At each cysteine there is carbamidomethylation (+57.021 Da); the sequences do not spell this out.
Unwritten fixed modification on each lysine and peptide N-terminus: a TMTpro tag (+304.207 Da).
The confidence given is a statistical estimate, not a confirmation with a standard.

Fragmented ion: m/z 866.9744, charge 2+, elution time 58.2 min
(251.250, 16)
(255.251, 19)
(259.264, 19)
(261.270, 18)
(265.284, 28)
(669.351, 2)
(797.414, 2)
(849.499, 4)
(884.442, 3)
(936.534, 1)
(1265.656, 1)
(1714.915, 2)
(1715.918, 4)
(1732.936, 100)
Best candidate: YSNQSPAETK
Estimated probability: 0.90
Runners-up: none
Calculated monoisotopic mass: 1731.9289 Da | Error: +3.1 ppm | Cleavages seen: 4 of 9 | Taxon: Cricetulus griseus | Neutral mass: 1731.934 Da
Peak annotations:
* 849.499 = y5
* 936.534 = y6
* 1265.656 = y9
* 669.351 = b3
* 797.414 = b4
* 884.442 = b5
* 1732.936 = p

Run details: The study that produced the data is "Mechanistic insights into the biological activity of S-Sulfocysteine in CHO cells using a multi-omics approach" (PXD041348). The biological material was derived from Cricetulus griseus. The sample: run type: fraction series; strain: CHO-K1 GS; material: cells; extract: tryptic peptides, high pH reversed-phase fraction; fraction: fraction 2. Proteolysis: trypsin. The mass spectrometer was timsTOF Pro.